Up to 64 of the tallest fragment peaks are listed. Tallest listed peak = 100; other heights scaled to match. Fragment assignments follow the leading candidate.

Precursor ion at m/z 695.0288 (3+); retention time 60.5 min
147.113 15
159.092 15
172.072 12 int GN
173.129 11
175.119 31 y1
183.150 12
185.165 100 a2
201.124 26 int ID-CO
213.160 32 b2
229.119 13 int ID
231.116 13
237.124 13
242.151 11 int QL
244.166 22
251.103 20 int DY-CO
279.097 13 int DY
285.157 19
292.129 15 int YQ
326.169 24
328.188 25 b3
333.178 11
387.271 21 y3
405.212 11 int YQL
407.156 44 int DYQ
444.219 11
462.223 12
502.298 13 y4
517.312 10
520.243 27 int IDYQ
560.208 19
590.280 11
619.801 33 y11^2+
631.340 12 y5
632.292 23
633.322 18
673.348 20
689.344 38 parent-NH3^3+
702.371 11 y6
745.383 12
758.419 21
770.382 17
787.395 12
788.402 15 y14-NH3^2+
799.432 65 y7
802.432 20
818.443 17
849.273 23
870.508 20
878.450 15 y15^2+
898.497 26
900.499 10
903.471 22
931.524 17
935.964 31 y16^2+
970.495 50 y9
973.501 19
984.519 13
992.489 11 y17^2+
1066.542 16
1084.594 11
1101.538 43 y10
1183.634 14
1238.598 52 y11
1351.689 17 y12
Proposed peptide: VIDYQLIHMGNPAEDLVR 95%
Mass error: +3.7 ppm
Bonds covered: 13 of 17
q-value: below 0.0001
Observed mass: 2082.065 Da
Residues whose order the peaks leave open: Y4-L6, G10-N11, L16-V17

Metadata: Digestion enzyme: trypsin. Peptides were fragmented with HCD.